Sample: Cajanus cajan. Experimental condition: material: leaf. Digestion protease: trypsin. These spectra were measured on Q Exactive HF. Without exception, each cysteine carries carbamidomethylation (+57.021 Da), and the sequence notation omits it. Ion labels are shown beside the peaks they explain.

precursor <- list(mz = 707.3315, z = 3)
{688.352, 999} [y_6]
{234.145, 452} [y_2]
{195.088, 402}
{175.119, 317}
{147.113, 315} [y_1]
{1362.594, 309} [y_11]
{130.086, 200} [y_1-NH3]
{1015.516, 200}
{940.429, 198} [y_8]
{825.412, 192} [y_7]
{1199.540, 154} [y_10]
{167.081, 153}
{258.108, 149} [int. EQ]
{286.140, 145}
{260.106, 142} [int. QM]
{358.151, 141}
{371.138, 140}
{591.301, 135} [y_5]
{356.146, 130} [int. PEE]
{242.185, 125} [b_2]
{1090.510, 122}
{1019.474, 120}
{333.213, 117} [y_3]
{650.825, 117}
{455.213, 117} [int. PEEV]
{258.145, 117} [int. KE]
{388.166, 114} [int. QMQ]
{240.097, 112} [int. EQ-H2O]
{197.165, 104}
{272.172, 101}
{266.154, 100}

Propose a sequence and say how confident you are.
LKEQMQYCVDHPEEVSK
Match confidence: firm, 99%

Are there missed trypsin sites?
1 left uncut: after K2.

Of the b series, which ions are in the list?
b2.

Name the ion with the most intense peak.
m/z 688.352 is due to y_6, that is, the last 6 residues (PEEVSK), charge 1+.